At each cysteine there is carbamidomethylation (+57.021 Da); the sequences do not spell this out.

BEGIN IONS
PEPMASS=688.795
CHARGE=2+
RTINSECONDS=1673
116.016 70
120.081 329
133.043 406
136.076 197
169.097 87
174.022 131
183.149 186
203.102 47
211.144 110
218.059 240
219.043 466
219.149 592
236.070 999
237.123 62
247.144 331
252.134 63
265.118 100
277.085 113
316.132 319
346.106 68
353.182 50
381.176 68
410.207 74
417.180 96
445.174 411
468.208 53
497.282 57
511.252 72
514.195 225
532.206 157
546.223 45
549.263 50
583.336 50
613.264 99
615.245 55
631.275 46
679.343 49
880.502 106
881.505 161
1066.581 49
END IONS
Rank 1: FVYTPAM(ox)ESVCG (85%)
Formula: C60H89N13O20S2; Intensity explained: 63%; Source protein: Metalloproteinase inhibitor 1 (TIMP1, P01033); Location: 83-94; Protein's organism: Homo sapiens; Measured neutral mass: 1375.575 Da; Residues whose order the peaks leave open: F1-V2, P5-A6, M7-V10, C11-G12
Identified fragments: y2 236.070 | b2 247.144 | b3 410.207 | b4 511.252 | b6 679.343 | y2-H2O 218.059 | a2 219.149 | internal PAM(ox) 316.132 | internal TPAM(ox) 417.180 | internal PAM(ox)E 445.174 | internal PAM(ox)ES 532.206 | internal PAM(ox)ESV 631.275 | Imm-F 120.081 | Imm-C(cam) 133.043 | Imm-Y 136.076

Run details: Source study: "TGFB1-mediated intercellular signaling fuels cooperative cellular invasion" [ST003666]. Derived from Homo sapiens. The sample: material: conditioned medium; strain: follower subpopulation. Digestion was done with trypsin. Instrument = Thermo Orbitrap Fusion Lumos Tribrid; fragmentation = HCD.